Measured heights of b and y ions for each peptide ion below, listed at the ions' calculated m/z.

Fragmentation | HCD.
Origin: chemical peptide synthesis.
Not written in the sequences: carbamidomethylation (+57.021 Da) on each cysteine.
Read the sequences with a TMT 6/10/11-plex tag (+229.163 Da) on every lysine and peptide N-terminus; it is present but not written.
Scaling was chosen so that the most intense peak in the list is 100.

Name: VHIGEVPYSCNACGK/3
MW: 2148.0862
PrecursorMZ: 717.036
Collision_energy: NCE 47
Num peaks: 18
233.652 10 b2 2+
290.194 5 b3 2+
318.705 23 b4 2+
329.239 50 b1
376.276 13 y1
383.226 32 b5 2+
432.761 5 b6 2+
433.297 33 y2
466.298 100 b2
579.382 17 b3
593.328 21 y3
636.403 17 b4
664.365 9 y4
765.446 34 b5
778.408 4 y5
864.514 6 b6
938.439 1 y6
1025.471 1 y7

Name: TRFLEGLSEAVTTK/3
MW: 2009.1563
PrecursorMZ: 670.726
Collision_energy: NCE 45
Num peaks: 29
244.163 14 b2 2+
317.697 3 b3 2+
331.218 11 b1
374.239 5 b4 2+
376.276 100 y1
438.761 14 b5 2+
439.263 8 y6 2+
467.271 26 b6 2+
477.323 56 y2
487.319 10 b2
523.813 11 b7 2+
567.329 20 b8 2+
567.832 13 y9 2+
578.371 73 y3
631.851 40 b9 2+
632.353 29 y10 2+
634.387 4 b3
667.369 10 b10 2+
677.440 21 y4
748.477 13 y5
876.514 13 b5
877.519 12 y6
933.536 19 b6
1046.620 5 b7
1133.652 6 b8
1134.657 5 y9
1262.694 15 b9
1263.699 12 y10
1333.731 5 b10

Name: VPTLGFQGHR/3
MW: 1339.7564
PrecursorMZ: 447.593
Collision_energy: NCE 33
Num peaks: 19
156.593 2 y2 2+
175.119 32 y1
185.103 2 y3 2+
249.133 5 y4 2+
312.178 7 y2
322.667 10 y5 2+
329.239 67 b1
351.178 11 y6 2+
369.199 56 y3
407.720 2 y7 2+
426.291 2 b2
497.258 52 y4
527.339 100 b3
640.423 13 b4
644.326 21 y5
697.445 51 b5
701.348 71 y6
814.432 7 y7
844.513 7 b6

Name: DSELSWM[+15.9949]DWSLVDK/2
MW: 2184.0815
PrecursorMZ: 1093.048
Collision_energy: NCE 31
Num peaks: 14
345.197 22 b1
376.276 100 y1
432.229 6 b2
491.303 31 y2
561.272 28 b3
590.371 16 y3
674.356 31 b4
703.455 9 y4
761.388 25 b5
790.487 19 y5
947.467 12 b6
976.567 28 y6
1091.593 6 y7
1209.530 6 b8